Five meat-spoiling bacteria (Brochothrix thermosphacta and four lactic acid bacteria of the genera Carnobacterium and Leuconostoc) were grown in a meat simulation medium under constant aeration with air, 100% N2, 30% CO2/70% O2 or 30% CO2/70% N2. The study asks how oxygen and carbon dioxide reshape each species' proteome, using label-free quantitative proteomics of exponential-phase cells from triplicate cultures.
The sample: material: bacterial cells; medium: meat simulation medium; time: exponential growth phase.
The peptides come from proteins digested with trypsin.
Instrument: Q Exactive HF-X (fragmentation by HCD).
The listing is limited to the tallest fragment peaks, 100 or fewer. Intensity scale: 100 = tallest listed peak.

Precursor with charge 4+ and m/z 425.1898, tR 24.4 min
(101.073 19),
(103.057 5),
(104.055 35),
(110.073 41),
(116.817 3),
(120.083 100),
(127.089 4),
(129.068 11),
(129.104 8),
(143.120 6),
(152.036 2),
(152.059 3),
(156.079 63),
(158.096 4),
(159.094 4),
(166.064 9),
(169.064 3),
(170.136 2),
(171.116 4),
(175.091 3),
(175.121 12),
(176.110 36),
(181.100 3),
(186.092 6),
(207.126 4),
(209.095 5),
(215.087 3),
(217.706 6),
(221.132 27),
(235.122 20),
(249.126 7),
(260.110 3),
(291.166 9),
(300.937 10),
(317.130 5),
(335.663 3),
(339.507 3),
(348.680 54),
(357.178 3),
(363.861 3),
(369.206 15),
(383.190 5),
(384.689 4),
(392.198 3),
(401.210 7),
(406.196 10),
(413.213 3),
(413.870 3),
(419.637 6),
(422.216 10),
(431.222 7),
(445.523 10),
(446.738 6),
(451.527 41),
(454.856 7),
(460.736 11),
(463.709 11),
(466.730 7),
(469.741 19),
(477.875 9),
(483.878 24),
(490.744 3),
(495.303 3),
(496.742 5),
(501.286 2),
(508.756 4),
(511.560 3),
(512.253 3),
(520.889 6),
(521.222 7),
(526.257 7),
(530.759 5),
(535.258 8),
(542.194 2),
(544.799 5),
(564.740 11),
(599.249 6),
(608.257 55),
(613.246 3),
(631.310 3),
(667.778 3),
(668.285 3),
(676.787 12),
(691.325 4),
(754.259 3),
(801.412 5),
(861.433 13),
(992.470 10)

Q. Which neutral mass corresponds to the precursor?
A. A neutral mass of 1696.730 Da follows from (m/z − 1.00728) × 4.

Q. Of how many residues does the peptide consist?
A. 14 residues in total.

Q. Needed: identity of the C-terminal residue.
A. The residue is arginine (R).

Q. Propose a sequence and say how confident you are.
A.
- FTPHSSDDDDRSYR (99%)

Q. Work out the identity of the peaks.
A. 110.073 Imm-H | 120.083 Imm-F | 158.096 y1-NH3 | 175.121 y1 | 207.126 internal-PH-CO | 221.132 a2 | 235.122 internal-PH | 249.126 b2 | 291.166 y4++ | 348.680 y5++ | 406.196 y6++ | 451.527 y11+++ | 463.709 y7++ | 483.878 y12+++ | 521.222 y8++ | 564.740 y9++ | 599.249 y10-H2O++ | 608.257 y10++ | 667.778 y11-H2O++ | 668.285 y11-H2O++ M+1 | 676.787 y11++

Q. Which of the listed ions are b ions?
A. b2.

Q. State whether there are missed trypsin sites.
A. After R11; 1 in total.

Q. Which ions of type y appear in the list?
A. y1, y4, y5, y6, y7, y8, y9, y10, y11 and y12.